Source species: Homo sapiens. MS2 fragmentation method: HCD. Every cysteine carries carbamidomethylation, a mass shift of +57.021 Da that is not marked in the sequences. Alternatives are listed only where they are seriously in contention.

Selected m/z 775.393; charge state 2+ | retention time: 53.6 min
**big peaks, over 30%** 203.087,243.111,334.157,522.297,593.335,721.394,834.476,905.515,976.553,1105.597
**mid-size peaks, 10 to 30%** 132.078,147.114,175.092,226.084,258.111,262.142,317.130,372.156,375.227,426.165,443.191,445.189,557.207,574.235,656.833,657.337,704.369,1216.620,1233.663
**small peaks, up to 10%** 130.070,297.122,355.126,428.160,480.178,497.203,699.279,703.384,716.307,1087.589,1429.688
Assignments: 147.114 (y1); 262.142 (y2); 375.227 (y3); 522.297 (y4); 593.335 (y5); 721.394 (y6); 834.476 (y7); 905.515 (y8); 976.553 (y9); 1105.597 (y10); 1233.663 (y11); 203.087 (b2); 317.130 (b3); 445.189 (b4); 574.235 (b5); 716.307 (b7); 703.384 (y6-H2O); 704.369 (y6-NH3); 1087.589 (y10-H2O); 1216.620 (y11-NH3); 428.160 (b4-NH3); 557.207 (b5-NH3); 699.279 (b7-NH3); 175.092 (a2); 243.111 (int. NQ); 258.111 (int. QE); 372.156 (int. NQE); 443.191 (int. ANQE)
Assignment: MANQEAAIQAFLDK
Chance of being right: 99%
Chemical formula: C67H108N18O22S
Calculated monoisotopic mass: 1548.7606 Da
Explained intensity: 84%
Taxon: Homo sapiens